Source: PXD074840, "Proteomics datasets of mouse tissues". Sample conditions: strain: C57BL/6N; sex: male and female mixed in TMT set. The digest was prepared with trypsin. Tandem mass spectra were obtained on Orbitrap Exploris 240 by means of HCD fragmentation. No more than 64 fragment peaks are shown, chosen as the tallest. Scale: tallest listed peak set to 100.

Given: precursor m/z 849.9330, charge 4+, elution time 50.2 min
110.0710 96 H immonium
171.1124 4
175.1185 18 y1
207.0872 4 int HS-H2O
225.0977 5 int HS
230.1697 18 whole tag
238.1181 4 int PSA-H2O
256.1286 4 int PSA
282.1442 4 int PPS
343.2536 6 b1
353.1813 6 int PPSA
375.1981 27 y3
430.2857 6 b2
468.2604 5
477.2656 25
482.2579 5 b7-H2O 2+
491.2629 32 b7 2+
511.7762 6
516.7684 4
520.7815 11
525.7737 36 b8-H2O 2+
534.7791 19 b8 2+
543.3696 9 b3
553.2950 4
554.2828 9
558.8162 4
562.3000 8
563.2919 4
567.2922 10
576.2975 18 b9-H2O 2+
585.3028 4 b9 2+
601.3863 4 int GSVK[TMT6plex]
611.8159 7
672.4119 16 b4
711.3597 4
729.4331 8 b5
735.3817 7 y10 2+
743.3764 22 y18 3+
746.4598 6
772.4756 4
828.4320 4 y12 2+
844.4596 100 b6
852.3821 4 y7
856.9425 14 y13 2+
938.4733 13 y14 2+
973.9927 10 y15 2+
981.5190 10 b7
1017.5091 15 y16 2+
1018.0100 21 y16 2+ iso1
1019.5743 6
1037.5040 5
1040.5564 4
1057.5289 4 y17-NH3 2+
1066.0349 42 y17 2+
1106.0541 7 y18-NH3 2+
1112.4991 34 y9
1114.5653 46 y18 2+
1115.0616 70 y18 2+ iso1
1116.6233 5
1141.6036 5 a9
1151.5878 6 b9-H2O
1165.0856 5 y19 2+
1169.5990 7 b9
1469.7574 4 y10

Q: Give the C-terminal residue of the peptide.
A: R = arginine.

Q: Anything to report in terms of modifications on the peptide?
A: Yes. To report: a TMT 6/10/11-plex tag on the N-terminus and a TMT 6/10/11-plex tag on K18.

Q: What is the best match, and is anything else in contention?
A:
* [TMT6plex]-LSLEGDHSTPPSAYGSVK[TMT6plex]PYTNFDAER, probability 99%

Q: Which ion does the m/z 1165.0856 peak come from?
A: The ion observed at m/z 1165.0856 is y19 2+. It represents the last 19 residues (TPPSAYGSVKPYTNFDAER), charge 2+.

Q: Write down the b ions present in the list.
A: b1, b2, b3, b4, b5, b6, b7, b8 and b9.